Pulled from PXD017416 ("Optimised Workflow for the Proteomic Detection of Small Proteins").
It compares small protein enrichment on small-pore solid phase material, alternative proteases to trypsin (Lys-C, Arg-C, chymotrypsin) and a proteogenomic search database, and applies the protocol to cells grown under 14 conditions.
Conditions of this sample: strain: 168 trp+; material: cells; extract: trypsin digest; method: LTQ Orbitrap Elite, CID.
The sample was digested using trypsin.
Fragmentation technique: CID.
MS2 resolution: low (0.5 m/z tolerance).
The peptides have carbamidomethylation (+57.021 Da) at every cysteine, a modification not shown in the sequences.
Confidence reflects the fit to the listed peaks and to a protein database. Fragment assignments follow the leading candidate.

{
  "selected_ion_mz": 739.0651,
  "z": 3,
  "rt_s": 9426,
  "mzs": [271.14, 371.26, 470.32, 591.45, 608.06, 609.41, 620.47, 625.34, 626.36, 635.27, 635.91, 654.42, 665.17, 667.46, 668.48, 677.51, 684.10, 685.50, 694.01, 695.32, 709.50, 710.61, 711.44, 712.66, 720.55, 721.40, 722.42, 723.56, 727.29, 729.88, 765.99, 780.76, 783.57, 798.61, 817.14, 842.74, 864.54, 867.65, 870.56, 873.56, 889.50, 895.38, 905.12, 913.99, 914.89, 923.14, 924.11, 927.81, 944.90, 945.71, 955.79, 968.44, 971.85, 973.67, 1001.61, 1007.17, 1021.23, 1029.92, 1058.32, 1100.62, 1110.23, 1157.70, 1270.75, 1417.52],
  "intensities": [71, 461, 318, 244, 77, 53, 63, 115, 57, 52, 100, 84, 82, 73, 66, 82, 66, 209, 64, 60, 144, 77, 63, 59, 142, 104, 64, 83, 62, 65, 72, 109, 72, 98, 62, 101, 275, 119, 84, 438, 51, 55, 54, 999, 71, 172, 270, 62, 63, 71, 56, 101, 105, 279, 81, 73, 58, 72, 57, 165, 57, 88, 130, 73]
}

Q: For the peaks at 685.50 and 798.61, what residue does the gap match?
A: Here the gap is 113.11, a match for leucine or isoleucine (L/I) with its residue mass of 113.08.

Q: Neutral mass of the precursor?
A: Take the m/z, subtract 1.00728, multiply what remains by 3, and you get 2214.173 Da.

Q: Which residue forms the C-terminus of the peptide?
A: That is arginine (R).

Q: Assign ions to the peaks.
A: y3 = 371.26, y4 = 470.32, y11²⁺ = 608.06, b13²⁺ = 635.91, b7 = 654.42, y6-H2O = 667.46, y6 = 685.50, b14²⁺ = 709.50, b15²⁺ = 765.99, b8 = 783.57, y7 = 798.61, b17-H2O²⁺ = 864.54, b9 = 870.56, b17²⁺ = 873.56, b18-H2O²⁺ = 913.99, b18²⁺ = 923.14, y17²⁺ = 924.11, y8 = 945.71, b19²⁺ or y18-H2O²⁺ = 971.85, b10 = 1001.61, y19-H2O²⁺ = 1007.17, b20²⁺ = 1021.23, b11 = 1100.62, b12 = 1157.70, b13 = 1270.75

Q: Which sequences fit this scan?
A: PSAIDGIESMVGLFINTVPVR [0.99]

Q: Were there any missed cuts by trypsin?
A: No missed cleavages.

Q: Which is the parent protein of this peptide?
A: Plipastatin synthase subunit B (ppsB, P39846), residues 286 to 306.

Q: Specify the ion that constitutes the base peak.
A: m/z 913.99 is assigned as b18-H2O²⁺, that is, the first 18 residues (PSAIDGIESMVGLFINTV), charge 2+ after loss of water.